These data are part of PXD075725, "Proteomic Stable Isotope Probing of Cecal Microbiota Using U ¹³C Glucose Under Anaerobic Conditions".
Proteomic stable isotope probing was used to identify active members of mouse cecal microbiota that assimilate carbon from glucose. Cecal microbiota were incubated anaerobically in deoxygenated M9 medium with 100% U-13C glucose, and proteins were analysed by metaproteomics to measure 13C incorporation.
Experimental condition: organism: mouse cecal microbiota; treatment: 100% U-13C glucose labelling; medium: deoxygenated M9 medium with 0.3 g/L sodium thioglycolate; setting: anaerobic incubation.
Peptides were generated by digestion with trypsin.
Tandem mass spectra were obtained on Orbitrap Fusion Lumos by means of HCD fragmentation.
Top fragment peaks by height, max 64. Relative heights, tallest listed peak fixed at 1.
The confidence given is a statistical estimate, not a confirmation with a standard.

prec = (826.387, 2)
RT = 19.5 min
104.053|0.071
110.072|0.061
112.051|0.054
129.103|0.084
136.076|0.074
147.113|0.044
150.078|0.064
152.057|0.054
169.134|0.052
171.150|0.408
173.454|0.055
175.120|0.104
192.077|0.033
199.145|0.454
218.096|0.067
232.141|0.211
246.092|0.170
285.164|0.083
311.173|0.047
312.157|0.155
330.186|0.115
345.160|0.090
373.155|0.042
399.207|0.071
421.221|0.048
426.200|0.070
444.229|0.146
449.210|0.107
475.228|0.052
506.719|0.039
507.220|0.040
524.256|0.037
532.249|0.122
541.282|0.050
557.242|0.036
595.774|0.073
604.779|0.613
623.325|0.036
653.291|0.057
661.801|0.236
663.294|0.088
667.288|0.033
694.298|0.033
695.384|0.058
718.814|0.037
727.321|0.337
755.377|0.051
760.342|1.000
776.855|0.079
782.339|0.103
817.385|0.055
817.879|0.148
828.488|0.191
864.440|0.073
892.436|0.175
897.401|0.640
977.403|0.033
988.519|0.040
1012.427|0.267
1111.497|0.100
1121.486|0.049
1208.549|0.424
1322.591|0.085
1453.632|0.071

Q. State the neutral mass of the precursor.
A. Result 1650.759 Da; calc: (m/z − 1.00728) × 2.

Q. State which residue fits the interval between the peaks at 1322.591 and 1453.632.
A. The residue matching the gap of 131.041 is methionine (M), residue mass 131.040.

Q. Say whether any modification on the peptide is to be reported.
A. None.

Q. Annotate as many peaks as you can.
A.
175.12 → y1 +R
232.14 → y2 +G
475.23 → y5 +GGE
532.25 → y6 +G
663.29 → y7 +M
760.34 → y8 +P
897.40 → y9 +H
1012.43 → y10 +D
506.72 → y10++
1111.50 → y11 +V
1208.55 → y12 +P
604.78 → y12++
1322.59 → y13 +N
661.80 → y13++
1453.63 → y14 +M
727.32 → y14++
776.86 → y15++ +V
199.15 → b2 +VV
330.19 → b3 +M
444.23 → b4 +N
541.28 → b5 +P
755.38 → b7 +VD
892.44 → b8 +H
595.77 → y12-H2O++
653.29 → y13-NH3++
718.81 → y14-NH3++
524.26 → b5-NH3
623.33 → b6-NH3
171.15 → a2
864.44 → a8
817.39 → p-H2O++
817.88 → p-NH3++
218.10 → int. MN-CO
246.09 → int. MN
311.17 → int. NPV
312.16 → int. PVD
345.16 → int. VMN
426.20 → int. NPVD
104.05 → M immonium
110.07 → H immonium
507.22 → y10++ M+1

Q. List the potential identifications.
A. VVMNPVDHPMGGGEGR
Posterior probability: 99%